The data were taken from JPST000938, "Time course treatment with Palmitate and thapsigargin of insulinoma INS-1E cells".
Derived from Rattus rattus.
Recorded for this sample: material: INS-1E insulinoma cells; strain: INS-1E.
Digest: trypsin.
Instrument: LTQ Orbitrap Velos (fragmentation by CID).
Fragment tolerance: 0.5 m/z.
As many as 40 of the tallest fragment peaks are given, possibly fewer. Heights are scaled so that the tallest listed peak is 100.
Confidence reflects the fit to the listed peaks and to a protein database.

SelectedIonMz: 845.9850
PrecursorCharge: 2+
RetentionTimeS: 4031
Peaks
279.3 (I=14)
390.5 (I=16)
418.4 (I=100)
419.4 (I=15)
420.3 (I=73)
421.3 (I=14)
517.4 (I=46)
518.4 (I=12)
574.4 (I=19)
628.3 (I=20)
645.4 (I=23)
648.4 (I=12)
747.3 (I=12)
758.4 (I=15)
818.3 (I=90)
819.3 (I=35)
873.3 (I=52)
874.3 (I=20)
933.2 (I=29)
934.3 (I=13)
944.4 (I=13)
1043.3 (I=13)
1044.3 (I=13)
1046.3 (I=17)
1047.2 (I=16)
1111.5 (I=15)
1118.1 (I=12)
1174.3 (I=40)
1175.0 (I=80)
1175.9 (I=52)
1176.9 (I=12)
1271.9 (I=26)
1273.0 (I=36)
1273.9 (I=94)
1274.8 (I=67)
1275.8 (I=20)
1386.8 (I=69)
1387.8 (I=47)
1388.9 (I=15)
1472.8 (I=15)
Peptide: [iTRAQ8plex]-LVGALDAVLDSSAR
Estimated probability: 0.99
Not ruled out: -
Formula: C66[13C]7H127N20[15N]O24; Matched intensity: 67%; Precursor neutral mass: 1689.955 Da; Order not fixed by the main ion series: L9-D10, S11-R14
Fragment ions: 418.4 b1 | 1273.9 y13 | 818.3 y8 | 420.3 y4 | 1274.8 y13 M+1 | 873.3 b6 | 517.4 b2 | 1174.3 y12 | 819.3 y8 M+1 | 933.2 y9 | 1271.9 b10 | 645.4 b4 | 628.3 y13-H2O 2+ or b4-NH3 | 874.3 b6 M+1 | 574.4 b3 | 1046.3 y10 | 390.5 a1 | 758.4 b5 | 419.4 b1 M+1 | 421.3 y4 M+1 | 934.3 y9 M+1 | 944.4 b7 | 747.3 y7 | 518.4 b2 M+1 | 648.4 y6